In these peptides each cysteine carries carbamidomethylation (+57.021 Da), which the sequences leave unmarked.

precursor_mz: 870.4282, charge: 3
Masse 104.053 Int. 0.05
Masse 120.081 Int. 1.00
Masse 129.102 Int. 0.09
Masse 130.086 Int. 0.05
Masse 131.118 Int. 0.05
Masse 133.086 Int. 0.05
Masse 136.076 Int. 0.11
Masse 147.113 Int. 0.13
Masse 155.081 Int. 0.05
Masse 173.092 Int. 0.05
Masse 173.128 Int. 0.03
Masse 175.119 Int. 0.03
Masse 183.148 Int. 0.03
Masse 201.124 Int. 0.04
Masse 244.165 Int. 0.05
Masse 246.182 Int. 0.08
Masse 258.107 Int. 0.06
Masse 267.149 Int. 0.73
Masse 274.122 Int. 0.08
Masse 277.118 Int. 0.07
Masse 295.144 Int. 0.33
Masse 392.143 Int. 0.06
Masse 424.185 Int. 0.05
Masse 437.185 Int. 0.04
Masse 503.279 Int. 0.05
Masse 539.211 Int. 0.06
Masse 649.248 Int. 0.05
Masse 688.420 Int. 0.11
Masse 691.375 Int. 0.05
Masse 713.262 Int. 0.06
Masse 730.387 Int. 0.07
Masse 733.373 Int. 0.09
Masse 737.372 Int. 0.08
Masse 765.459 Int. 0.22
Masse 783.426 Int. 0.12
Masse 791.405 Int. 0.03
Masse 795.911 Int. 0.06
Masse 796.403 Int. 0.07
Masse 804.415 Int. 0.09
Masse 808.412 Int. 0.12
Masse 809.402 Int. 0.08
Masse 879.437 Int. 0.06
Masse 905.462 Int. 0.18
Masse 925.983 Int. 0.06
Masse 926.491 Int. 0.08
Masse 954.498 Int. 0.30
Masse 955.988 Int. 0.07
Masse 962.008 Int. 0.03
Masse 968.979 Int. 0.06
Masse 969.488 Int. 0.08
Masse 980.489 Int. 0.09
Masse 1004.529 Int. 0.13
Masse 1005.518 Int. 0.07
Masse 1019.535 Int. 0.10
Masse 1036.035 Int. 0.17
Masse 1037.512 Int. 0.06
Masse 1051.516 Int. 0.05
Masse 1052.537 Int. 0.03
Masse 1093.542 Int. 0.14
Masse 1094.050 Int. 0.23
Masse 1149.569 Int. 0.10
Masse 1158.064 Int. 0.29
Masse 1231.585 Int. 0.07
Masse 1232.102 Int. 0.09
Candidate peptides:
1. FFEDYGLFMREGIVTATEQEVK (firm)
PTMs: none
Matched intensity: 72%
Cleavages seen: 15 of 21
Measured neutral mass: 2608.263 Da
Residues whose order the peaks leave open: L7-F8, R10-I13, T17-E18, Q19-E20
Fragment assignments: 104.053 [imm M], 120.081 [imm F], 129.102 [y1-H2O], 130.086 [y1-NH3], 136.076 [imm Y], 147.113 [y1], 155.081 [int. TA-H2O], 173.092 [int. TA], 173.128 [int. VT-CO], 201.124 [int. VT], 246.182 [y2], 258.107 [int. EQ], 267.149 [a2], 277.118 [int. FE], 295.144 [b2], 392.143 [int. FED], 424.185 [b3], 503.279 [y4], 539.211 [b4], 730.387 [y13(2+)], 733.373 [y6], 795.911 [y14(2+)], 804.415 [y7], 905.462 [y8], 925.983 [y16(2+)], 926.491 [y16(2+) M+1], 954.498 [y17(2+)], 1004.529 [y9], 1036.035 [y18(2+)], 1093.542 [y19(2+)], 1094.050 [y19(2+) M+1], 1149.569 [y20-NH3(2+)], 1158.064 [y20(2+)], 1231.585 [y21(2+)], 1232.102 [b21(2+)]

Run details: The sample originates from Homo sapiens. Protease used: trypsin. Acquired with HCD fragmentation.